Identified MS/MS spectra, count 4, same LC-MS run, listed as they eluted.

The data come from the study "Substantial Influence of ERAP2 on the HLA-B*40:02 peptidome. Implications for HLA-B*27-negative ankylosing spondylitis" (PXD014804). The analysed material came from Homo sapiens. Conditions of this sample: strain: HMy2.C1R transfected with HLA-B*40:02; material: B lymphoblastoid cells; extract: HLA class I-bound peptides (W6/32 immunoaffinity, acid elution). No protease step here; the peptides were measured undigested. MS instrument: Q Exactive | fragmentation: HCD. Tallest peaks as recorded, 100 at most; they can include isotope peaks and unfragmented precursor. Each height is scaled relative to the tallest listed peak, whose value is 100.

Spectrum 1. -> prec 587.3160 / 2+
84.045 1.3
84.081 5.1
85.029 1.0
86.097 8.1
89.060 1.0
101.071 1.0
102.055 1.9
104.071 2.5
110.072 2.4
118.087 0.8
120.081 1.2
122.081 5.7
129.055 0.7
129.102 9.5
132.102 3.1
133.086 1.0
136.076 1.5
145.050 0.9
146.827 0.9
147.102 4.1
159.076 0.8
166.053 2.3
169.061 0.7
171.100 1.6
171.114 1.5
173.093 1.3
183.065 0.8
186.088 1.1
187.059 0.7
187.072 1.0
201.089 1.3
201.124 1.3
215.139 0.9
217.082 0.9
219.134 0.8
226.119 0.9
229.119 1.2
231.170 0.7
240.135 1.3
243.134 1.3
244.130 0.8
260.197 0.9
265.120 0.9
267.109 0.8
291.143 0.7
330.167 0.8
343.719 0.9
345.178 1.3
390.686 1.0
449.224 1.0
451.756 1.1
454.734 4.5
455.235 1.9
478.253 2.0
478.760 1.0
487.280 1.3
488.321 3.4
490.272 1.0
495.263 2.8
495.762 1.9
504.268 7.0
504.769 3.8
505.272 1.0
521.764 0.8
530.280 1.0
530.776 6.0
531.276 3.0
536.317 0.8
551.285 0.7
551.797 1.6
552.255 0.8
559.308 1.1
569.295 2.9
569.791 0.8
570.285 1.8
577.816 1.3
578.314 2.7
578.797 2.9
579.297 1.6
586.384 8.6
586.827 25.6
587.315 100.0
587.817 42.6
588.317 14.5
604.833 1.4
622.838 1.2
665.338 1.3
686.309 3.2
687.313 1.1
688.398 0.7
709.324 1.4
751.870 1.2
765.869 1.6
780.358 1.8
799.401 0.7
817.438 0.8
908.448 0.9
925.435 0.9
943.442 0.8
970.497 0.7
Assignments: 132.102: y1 +L | 219.134: y2 +S | 488.321: y4 +IR | 688.398: y6 +AE | 817.438: y7 +E | 487.280: y8^2 +R | 551.797: y9^2 +E | 201.089: b2 +AE | 686.309: b6 | 799.401: b7 +I | 478.253: b8^2 +R | 521.764: b9^2 +S | 201.124: y2-18 | 478.760: y8-17^2 | 173.093: a2 | 578.314: precursor-18^2 | 578.797: precursor-17^2 | 587.315: precursor^2 | 84.045: imm. E-18 | 86.097: imm. L/I | 102.055: imm. E | 579.297: precursor-17^2 M+1 | 587.817: precursor^2 M+1 | 588.317: precursor^2 M+2 | 687.313: b6 M+1
First choice: AEREAEIRSL - 0.99
Molecular formula: C48H84N16O18 | Monoisotopic mass: 1172.6149 Da

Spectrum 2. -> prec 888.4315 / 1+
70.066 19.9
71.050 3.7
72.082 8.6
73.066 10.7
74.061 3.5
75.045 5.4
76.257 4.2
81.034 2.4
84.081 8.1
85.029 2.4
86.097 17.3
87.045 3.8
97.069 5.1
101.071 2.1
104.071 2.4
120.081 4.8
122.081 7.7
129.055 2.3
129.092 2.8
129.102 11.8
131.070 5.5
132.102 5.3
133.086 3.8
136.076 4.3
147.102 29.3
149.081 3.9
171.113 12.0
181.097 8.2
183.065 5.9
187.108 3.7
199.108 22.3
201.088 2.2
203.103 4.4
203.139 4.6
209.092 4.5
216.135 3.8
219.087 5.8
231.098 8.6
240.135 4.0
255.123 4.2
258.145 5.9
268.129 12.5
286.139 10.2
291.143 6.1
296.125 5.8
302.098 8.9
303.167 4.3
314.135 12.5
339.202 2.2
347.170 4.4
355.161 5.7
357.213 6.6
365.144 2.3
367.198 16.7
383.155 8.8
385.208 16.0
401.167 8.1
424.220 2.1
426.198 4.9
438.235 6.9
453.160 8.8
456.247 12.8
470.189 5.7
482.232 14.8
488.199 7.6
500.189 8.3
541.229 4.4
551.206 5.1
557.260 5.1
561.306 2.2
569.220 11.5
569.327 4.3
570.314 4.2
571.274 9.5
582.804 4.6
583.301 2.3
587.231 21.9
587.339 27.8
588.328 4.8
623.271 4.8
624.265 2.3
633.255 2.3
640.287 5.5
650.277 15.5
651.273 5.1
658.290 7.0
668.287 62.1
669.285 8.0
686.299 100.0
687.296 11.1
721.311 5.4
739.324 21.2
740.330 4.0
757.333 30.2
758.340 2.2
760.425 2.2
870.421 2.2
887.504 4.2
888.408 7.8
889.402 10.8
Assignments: 132.102: y1 +I | 203.139: y2 +A | 587.339: y6 | 302.098: b3 +GED | 587.231: b6 +PTS | 686.299: b7 +V | 757.333: b8 +A | 569.327: y6-18 | 569.220: b6-18 | 668.287: b7-18 | 739.324: b8-18 | 870.421: precursor-18 | 171.113: int(VA) | 181.097: int(PT-18) | 187.108: int(SV) | 199.108: int(PT) | 240.135: int(SVA-18) | 258.145: int(SVA) | 268.129: int(PTS-18) | 286.139: int(PTS) | 296.125: int(DPT-18) | 314.135: int(DPT) | 385.208: int(PTSV) | 401.167: int(DPTS) | 456.247: int(PTSVA) | 70.066: imm. P | 72.082: imm. V | 74.061: imm. T | 86.097: imm. L/I | 669.285: b7-18 M+1 | 687.296: b7 M+1 | 740.330: b8-18 M+1 | 758.340: b8 M+1
First choice: GEDPTSVAI - 0.99
Molecular formula: C37H61N9O16 | Monoisotopic mass: 887.4236 Da

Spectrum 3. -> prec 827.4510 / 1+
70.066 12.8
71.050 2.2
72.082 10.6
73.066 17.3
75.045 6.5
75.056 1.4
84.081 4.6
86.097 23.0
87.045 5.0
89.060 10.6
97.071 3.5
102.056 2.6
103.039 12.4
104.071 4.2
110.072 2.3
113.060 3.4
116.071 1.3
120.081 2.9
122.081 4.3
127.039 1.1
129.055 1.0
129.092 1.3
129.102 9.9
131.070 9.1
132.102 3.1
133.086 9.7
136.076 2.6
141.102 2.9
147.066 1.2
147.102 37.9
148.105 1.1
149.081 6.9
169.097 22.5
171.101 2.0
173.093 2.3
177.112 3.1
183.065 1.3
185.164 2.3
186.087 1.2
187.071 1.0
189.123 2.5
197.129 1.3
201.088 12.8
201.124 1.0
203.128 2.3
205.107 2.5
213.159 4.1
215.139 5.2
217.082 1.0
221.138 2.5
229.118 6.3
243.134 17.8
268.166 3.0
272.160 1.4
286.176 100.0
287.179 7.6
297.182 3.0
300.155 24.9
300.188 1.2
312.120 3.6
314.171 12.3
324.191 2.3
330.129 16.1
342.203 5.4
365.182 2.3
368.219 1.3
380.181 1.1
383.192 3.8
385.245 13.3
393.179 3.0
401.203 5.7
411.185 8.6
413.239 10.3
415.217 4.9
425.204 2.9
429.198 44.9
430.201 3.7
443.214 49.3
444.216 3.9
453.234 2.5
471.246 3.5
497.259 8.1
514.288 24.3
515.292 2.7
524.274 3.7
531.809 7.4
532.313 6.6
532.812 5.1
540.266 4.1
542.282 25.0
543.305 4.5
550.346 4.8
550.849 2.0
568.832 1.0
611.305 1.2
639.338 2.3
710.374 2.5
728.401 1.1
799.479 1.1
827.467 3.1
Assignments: 189.123: y2 +AV | 286.176: y3 +P | 385.245: y4 +V | 514.288: y5 +E | 243.134: b2 +IE | 314.171: b3 +A | 443.214: b4 +E | 542.282: b5 +V | 639.338: b6 +P | 710.374: b7 +A | 268.166: y3-18 | 425.204: b4-18 | 524.274: b5-18 | 215.139: a2 | 415.217: a4 | 141.102: int(PA-28) | 169.097: int(PA) | 173.093: int(EA-28) | 197.129: int(VP) | 201.088: int(EA) | 201.124: int(EV-28) | 229.118: int(EV) | 300.155: int(AEV) | 312.120: int(EAE-18) | 330.129: int(EAE) | 429.198: int(EAEV) | 70.066: imm. P | 72.082: imm. V | 86.097: imm. L/I | 102.056: imm. E | 287.179: y3 M+1 | 430.201: int(EAEV) M+1 | 444.216: b4 M+1 | 515.292: y5 M+1
First choice: IEAEVPAV - 0.90
Molecular formula: C37H62N8O13 | Monoisotopic mass: 826.4436 Da

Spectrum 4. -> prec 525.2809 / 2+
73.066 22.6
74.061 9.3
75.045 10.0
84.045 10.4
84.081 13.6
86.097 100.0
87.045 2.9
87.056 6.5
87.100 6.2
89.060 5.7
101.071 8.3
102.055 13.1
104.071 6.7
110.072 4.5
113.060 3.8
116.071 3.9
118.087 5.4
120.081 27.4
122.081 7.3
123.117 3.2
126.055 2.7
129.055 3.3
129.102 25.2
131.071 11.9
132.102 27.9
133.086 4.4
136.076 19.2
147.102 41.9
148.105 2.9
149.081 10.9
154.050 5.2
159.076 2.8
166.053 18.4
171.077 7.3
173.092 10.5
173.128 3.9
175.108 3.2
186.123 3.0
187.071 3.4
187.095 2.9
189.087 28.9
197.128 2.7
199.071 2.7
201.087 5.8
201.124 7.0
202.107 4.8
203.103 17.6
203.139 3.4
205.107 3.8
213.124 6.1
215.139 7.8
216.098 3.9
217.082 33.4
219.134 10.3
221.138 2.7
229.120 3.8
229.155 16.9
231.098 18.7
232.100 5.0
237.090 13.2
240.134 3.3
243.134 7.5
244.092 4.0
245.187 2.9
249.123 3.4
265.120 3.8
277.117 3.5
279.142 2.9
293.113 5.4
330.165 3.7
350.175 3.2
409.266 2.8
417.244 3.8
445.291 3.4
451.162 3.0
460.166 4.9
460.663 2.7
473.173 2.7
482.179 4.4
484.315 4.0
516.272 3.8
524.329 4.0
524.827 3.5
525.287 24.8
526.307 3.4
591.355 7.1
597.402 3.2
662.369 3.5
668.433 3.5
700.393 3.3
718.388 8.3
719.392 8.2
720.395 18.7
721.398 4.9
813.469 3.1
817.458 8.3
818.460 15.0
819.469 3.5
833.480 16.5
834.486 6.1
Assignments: 166.053: y1 +M(+15.99) | 237.090: y2 +A | 350.175: y3 +L | 591.355: y5 +KL | 720.395: y6 +E | 833.480: y7 +I | 417.244: y7^2 | 217.082: b2 +SE | 330.165: b3 +I | 700.393: b6 +EKL | 813.469: b7 +L | 173.092: y2-64 | 199.071: b2-18 | 189.087: a2 | 516.272: precursor-18^2 | 484.315: int(IEKL) | 84.045: imm. E-18 | 84.081: imm. K-17 | 86.097: imm. L/I | 102.055: imm. E | 87.100: imm. L/I M+1 | 721.398: y6 M+1 | 834.486: y7 M+1
First choice: SEIEKLLAM(+15.99) - 0.99
Molecular formula: C45H80N10O16S | Monoisotopic mass: 1048.5474 Da